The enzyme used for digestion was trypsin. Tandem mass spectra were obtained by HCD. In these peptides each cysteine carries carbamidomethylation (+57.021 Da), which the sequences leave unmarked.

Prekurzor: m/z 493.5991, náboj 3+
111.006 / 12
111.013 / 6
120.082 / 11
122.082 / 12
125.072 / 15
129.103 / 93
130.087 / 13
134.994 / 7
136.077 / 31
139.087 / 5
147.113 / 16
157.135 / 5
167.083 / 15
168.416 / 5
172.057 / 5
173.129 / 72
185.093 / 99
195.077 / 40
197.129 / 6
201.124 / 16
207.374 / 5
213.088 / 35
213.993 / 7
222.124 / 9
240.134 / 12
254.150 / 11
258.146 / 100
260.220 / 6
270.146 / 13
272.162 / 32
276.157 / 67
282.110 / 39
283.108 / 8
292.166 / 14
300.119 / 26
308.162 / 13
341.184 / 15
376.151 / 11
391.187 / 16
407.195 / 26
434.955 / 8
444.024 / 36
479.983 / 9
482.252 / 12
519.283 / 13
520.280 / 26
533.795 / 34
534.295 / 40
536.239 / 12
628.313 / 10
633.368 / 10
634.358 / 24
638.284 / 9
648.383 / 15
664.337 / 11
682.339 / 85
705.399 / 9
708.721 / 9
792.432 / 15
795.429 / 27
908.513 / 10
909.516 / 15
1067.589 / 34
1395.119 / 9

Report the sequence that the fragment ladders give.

The neutral mass is 1477.775 Da for the 3+ precursor at m/z 493.5991.

y ladder, read from the C-terminal end, beginning with water plus a proton (19.018):
y1 147.113: +128.095 = K
y2 276.157: +129.044 = E
y3 391.187: +115.030 = D
y4 519.283: +128.096 = K
y5 682.339: +163.056 = Y
y6 795.429: +113.090 = L/I
y7 908.513: +113.084 = L/I
What remains between the final y ion and the whole peptide (MH+)? 570.27 = a gap (residues unknown)

Here is the b series, read from the N-terminus and starting from a proton (1.007):
b2 213.088: +212.081 = a mass that would fit D + P
b3 300.119: +87.031 = S

Joining the ladders at b 300.119 and y 908.513: 271.16 = a gap (residues unknown)

The steps fix [212.081 Da]S[271.16 Da]LLYKDEK, where a mass stands for residues that they leave open. Leu and Ile weigh the same, so both are written L.

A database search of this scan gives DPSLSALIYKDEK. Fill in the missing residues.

- DP: calculated 212.080, observed 212.081
- LSA: calculated 271.153, observed 271.16
Its calculated mass is 1477.766 Da, and the precursor gives 1477.775.

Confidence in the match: 99%
Peak labels: {"y1-H2O": 129.103, "y1-NH3": 130.087, "imm. Y": 136.077, "y1": 147.113, "int. SL-CO": 173.129, "a2": 185.093, "b2-H2O": 195.077, "int. SL": 201.124, "b2": 213.088, "int. LSA-H2O": 254.150, "y2-H2O": 258.146, "int. LSA": 272.162, "y2": 276.157, "b3-H2O": 282.110, "int. YK": 292.166, "b3": 300.119, "y3": 391.187, "int. YKD": 407.195, "y4": 519.283, "int. IYKD": 520.280, "y9++": 533.795, "y9++ 13C": 534.295, "int. YKDE": 536.239, "y5-H2O": 664.337, "y5": 682.339, "y6": 795.429, "y7": 908.513}